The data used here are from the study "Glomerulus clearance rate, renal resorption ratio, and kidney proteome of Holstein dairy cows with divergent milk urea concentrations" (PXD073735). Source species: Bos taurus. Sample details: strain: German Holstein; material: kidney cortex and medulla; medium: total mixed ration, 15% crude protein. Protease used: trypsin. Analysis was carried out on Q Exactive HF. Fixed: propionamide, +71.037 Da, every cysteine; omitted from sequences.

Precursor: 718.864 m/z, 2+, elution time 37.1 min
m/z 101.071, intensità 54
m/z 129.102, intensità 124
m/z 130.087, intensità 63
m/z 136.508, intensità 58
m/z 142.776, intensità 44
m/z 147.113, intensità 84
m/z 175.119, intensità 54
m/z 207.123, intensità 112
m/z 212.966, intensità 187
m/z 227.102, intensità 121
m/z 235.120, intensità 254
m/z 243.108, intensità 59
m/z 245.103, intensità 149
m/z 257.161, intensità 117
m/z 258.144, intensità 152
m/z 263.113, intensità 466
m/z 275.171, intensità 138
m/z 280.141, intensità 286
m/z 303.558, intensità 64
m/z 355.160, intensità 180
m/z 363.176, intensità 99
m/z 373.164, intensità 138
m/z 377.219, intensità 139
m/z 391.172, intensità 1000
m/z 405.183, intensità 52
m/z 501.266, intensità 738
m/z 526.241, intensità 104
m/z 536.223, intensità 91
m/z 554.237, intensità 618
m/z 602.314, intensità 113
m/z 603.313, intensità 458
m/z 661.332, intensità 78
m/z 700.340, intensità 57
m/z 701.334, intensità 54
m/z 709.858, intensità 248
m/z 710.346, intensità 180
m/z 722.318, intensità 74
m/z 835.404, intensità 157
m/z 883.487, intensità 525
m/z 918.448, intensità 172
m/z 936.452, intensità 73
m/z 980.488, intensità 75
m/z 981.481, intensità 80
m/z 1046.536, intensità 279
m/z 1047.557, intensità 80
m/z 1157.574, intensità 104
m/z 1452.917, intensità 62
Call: [Formyl]-PHQYPALTPEQK (0.75)
Neutral mass: 1435.713 Da
Ion assignments:
- imm. Q, 101.071
- y1-H2O, 129.102
- y1-NH3, 130.087
- y1, 147.113
- int PE, 227.102
- a2, 235.120
- b2-H2O, 245.103
- y2-H2O, 257.161
- y2-NH3, 258.144
- b2, 263.113
- y2, 275.171
- int PEQ, 355.160
- a3, 363.176
- b3-H2O, 373.164
- b3, 391.172
- y4, 501.266
- a4, 526.241
- b4-H2O, 536.223
- b4, 554.237
- y5, 602.314
- p-H2O²⁺, 709.858
- p-NH3²⁺, 710.346
- b6, 722.318
- b7, 835.404
- y8, 883.487
- b8-H2O, 918.448
- b8, 936.452
- y10-NH3, 1157.574